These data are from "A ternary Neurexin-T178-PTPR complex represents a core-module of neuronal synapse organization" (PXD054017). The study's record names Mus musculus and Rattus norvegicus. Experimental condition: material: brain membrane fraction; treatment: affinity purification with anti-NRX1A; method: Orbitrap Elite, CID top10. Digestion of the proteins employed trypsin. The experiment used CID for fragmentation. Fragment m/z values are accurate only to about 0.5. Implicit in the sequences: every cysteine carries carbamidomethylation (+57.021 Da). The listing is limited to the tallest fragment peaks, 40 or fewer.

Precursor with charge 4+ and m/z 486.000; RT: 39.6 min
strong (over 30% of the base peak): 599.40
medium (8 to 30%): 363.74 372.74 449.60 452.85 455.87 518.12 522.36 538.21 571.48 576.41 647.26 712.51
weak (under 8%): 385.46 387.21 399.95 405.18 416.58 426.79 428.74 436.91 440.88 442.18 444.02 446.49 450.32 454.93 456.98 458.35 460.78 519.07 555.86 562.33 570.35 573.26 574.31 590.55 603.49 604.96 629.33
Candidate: DVAHN[+0.9840]HRLVPGPELEEK (confidence 85%)
Modified residues: deamidation on N5; Monoisotopic mass: 1939.9752 Da; Bond coverage: 6 of 16; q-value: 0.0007; Order taken from the database: D1-V2, A3-N5, H6-V9, P10-G11, L14-K17
Explained peaks: 518.12 [y(4)]; 647.26 [y(5)]; 372.74 [y(6)^2]; 449.60 [y(8)^2]; 576.41 [y(15)^3]; 538.21 [b(5)]; 522.36 [b(9)^2]; 599.40 [b(11)^2]; 712.51 [b(13)^2]; 519.07 [y(4) iso1]